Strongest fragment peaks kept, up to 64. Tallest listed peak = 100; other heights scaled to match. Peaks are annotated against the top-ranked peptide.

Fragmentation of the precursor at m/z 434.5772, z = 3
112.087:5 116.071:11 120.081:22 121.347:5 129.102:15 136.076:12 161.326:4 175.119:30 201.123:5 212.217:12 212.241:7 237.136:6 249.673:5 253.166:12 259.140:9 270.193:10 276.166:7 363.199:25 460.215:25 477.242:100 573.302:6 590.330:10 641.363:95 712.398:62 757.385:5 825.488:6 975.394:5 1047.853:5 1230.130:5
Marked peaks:
y1+ 175.119
y2+ 276.166
y3+ 363.199
y4+ 477.242
y5+ 590.330
b2+ 270.193
b5+ 641.363
b6+ 712.398
b7+ 825.488
y2-NH3+ 259.140
y4-NH3+ 460.215
y5-NH3+ 573.302
b2-NH3+ 253.166
imm R-NH3 112.087
Likeliest peptide: LRIE[+14.0157]DALNSTR - 60%; or LRIED[+14.0157]ALNSTR - 25%
Same sequence; the site is what is uncertain.
Measured neutral mass: 1300.710 Da

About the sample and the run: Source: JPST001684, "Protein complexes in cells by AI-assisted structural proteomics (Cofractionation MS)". Sample: Bacillus subtilis subsp. subtilis str. 168. Sample details: strain: 168. For digestion, trypsin was used. Measured on Q Exactive.